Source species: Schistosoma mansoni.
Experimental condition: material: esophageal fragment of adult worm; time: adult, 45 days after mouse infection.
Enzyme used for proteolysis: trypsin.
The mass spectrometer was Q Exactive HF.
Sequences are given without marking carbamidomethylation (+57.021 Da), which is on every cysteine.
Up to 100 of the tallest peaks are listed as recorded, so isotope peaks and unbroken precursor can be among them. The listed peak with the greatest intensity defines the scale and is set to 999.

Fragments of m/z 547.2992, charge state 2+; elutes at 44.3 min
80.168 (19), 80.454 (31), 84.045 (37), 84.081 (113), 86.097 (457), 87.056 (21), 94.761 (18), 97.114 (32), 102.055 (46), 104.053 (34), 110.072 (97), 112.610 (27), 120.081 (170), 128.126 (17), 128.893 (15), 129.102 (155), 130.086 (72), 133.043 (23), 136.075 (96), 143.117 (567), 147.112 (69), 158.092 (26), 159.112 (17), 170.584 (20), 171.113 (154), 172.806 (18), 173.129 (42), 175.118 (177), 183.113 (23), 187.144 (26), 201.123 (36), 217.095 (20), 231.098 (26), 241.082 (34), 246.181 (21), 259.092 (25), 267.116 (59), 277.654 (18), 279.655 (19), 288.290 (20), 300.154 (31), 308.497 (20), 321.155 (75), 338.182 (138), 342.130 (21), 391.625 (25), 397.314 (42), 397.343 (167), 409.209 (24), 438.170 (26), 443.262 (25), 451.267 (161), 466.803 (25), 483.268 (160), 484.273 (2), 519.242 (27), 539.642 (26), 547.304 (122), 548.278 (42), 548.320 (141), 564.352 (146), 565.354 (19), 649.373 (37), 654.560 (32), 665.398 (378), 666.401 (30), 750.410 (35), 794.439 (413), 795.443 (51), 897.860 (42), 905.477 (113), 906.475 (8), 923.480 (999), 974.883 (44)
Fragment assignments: y1 +R at 175.118 | y2 +Y at 338.182 | y3 +L at 451.267 | y4 +L at 564.352 | y5 +T at 665.398 | y6 +E at 794.439 | y7 +E at 923.480 | b2 +AV at 171.113 | b3 +E at 300.154 | y1-NH3 at 158.092 | y2-NH3 at 321.155 | y7-H2O at 905.477 | a2 at 143.117 | internal-ET at 231.098 | internal-EE-H2O at 241.082 | internal-EE at 259.092 | E-H2O immonium at 84.045 | L/I immonium at 86.097 | E immonium at 102.055 | Y immonium at 136.075 | y4 M+1 at 565.354 | y5 M+1 at 666.401 | y6 M+1 at 795.443 | y7-H2O M+1 at 906.475
Peptide: AVEETLLYR - very strong, 99%
Mass error: +2.1 ppm
Matched intensity: 64%
Residues the ladder does not order: A1-V2